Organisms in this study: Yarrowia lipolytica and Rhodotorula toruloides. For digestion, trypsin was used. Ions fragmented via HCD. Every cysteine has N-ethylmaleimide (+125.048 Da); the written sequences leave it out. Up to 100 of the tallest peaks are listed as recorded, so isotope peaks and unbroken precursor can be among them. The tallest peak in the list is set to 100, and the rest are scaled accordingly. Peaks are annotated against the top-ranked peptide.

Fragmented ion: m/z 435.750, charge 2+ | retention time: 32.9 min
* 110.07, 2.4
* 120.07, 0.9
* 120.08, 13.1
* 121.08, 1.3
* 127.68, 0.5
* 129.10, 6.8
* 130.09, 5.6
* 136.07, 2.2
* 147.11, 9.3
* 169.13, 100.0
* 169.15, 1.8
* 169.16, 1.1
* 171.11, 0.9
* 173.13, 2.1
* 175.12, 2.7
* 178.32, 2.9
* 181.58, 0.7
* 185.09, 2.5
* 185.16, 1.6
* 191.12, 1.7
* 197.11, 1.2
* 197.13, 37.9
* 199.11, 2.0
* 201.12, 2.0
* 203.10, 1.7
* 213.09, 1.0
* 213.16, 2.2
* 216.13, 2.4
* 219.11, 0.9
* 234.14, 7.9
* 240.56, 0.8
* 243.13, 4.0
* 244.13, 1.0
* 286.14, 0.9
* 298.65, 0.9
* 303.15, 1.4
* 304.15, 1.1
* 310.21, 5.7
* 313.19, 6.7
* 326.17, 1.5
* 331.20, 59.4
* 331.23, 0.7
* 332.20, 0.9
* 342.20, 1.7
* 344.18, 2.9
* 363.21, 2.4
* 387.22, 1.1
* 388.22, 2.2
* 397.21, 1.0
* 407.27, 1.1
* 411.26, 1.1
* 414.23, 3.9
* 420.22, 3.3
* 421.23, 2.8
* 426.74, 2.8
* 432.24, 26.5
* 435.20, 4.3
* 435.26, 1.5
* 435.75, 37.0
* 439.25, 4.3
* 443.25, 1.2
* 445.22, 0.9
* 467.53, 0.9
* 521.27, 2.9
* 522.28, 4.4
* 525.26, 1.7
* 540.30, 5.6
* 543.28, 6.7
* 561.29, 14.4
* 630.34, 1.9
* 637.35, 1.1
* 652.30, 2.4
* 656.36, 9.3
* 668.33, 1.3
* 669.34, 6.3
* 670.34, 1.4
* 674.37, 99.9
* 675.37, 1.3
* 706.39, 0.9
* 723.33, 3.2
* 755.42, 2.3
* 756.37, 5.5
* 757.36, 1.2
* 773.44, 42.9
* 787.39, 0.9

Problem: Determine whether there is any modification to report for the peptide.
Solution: No, none to report.

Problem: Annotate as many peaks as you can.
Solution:
  147.11 y1+
  234.14 y2+
  331.20 y3+
  432.24 y4+
  561.29 y5+
  674.37 y6+
  773.44 y7+
  387.22 y7++
  197.13 b2+
  310.21 b3+
  439.25 b4+
  540.30 b5+
  637.35 b6+
  129.10 y1-H2O+
  130.09 y1-NH3+
  216.13 y2-H2O+
  313.19 y3-H2O+
  414.23 y4-H2O+
  543.28 y5-H2O+
  656.36 y6-H2O+
  169.13 a2+
  411.26 a4+
  426.74 precursor-H2O++
  435.75 precursor++
  171.11 internal TP-CO
  185.09 internal PS
  185.16 internal VL-CO
  199.11 internal TP
  213.16 internal VL
  243.13 internal LE
  286.14 internal TPS
  326.17 internal LET-H2O
  342.20 internal VLE
  344.18 internal LET
  443.25 internal VLET
  332.20 y3+ M+1
  675.37 y6+ M+1

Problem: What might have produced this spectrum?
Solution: PVLETPSK
Assignment confidence: almost certain, 99%
Alternative assignments: none in contention